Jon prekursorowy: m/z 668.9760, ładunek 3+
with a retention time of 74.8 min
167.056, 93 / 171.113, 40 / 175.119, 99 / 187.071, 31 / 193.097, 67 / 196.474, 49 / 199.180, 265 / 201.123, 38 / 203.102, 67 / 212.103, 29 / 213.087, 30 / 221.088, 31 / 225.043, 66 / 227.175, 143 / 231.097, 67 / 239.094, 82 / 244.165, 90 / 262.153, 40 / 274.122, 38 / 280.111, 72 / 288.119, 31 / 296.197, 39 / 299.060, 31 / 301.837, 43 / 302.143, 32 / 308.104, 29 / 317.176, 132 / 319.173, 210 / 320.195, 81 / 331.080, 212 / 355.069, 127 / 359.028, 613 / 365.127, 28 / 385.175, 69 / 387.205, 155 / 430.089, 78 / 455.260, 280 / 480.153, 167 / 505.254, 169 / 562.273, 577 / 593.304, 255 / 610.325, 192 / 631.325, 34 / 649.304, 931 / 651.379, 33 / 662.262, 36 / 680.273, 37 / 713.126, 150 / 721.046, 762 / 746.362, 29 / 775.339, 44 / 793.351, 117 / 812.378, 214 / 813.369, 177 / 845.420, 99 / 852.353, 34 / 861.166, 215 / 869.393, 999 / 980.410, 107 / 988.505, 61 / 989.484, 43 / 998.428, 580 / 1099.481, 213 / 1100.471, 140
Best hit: ILC[Carbamidomethyl]FGDSLTEGYSGWGSR, 0.99
PTMs: carbamidomethylation on C3; Theoretical neutral mass: 2003.9047 Da; Mass error: +0.7 ppm; Intensity explained: 54%; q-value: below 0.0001; From protein: SGNH hydrolase-type esterase domain-containing protein (SMACR_00309, A0A8S9A7G1); Location: 8-25; Measured neutral mass: 2003.906 Da
Peak labels: 175.119 y1+, 187.071 EG internal, 199.180 a2+, 201.123 SL internal, 203.102 TE-CO internal, 213.087 TE-H2O internal, 227.175 b2+, 231.097 TE internal, 262.153 y2+, 274.122 LC[Carbamidomethyl] internal, 288.119 TEG internal, 302.143 y3-NH3+, 319.173 y3+, 365.127 C[Carbamidomethyl]FG internal, 387.205 b3+, 480.153 C[Carbamidomethyl]FGD internal, 505.254 y4+, 562.273 y5+, 649.304 y6+, 775.339 b7-H2O+, 793.351 b7+, 812.378 y7+, 852.353 y8-NH3+, 869.393 y8+, 980.410 y9-H2O+, 989.484 b9-H2O+, 998.428 y9+, 1099.481 y10+

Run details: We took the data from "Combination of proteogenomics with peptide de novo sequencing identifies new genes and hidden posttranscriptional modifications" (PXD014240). The biological source of the sample is Sordaria macrospora. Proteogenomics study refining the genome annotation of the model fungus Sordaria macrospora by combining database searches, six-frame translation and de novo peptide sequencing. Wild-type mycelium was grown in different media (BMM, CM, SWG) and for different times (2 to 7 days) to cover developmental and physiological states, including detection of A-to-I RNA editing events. Experimental condition: strain: R19027 (wild type); genotype: wild type; genome: PRJNA391581; material: mycelium; time: 7 days; medium: BMM liquid medium; method: trypsin digestion, pH 8. Cleaved with trypsin.